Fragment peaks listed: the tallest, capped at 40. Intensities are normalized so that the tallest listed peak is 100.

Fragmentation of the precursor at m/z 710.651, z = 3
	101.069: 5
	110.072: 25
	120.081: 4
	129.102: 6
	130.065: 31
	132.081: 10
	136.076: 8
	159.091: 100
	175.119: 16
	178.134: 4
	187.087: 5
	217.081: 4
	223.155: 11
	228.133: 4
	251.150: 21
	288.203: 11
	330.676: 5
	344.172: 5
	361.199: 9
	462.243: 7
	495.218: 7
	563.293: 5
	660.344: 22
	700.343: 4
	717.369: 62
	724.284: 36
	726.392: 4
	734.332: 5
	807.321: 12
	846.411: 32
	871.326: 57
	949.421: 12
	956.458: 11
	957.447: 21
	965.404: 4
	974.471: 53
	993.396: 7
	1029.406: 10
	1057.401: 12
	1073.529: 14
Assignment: HLEDNDM[Oxidation]WVQEGPTTWR
Est. probability: 0.99
Modified residues: oxidation on M7 | Explained intensity: 83% | Bond coverage: 13 of 16 | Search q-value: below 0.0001 | From protein: Rubrerythrin (rbr, A0A0B7GXI4) | Residues the ladder does not order: H1-L2, E3-D4, N5-D6
What each peak is: imm(Q) 101.07 | imm(H) 110.07 | imm(W) 159.09 | y1 175.12 | a2 223.16 | internal VQ 228.13 | b2 251.15 | y5^2+ 330.68 | y2-NH3 344.17 | y2 361.20 | y3 462.24 | b4 495.22 | y4 563.29 | y5 660.34 | y6-NH3 700.34 | y6 717.37 | b6 724.28 | b7-CH4SO 807.32 | y7 846.41 | b7 871.33 | y8-H2O 956.46 | y8-NH3 957.45 | y8 974.47 | a8 1029.41 | b8 1057.40 | y9 1073.53

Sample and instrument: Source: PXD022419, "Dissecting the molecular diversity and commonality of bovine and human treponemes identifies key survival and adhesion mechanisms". The sample: material: cell pellet. The proteins were cleaved with trypsin. MS used: Q Exactive.